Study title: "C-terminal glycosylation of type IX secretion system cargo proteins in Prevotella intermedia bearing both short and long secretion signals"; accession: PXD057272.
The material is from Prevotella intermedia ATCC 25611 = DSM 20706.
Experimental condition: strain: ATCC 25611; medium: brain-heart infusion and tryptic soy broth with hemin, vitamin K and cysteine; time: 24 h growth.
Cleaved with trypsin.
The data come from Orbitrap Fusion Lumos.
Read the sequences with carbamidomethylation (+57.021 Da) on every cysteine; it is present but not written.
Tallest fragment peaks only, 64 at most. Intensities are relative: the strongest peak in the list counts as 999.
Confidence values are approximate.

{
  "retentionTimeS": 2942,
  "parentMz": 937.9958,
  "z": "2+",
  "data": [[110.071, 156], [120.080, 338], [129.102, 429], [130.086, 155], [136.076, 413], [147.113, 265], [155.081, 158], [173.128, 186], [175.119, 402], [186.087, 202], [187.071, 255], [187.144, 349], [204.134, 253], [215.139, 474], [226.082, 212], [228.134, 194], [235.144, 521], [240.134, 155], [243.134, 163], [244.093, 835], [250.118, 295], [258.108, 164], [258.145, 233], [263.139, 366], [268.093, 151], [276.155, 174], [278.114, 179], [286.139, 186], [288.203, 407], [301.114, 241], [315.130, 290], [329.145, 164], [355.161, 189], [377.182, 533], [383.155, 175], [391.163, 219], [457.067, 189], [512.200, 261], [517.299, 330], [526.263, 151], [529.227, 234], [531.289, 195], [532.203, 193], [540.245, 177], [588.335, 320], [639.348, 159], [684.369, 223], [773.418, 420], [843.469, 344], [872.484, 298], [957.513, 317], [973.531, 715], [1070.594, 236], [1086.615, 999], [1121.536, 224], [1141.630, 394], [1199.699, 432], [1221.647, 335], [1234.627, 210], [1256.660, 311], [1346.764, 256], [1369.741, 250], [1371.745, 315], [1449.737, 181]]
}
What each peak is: none
Interpretation: no confident match
Measured neutral mass: 1873.977 Da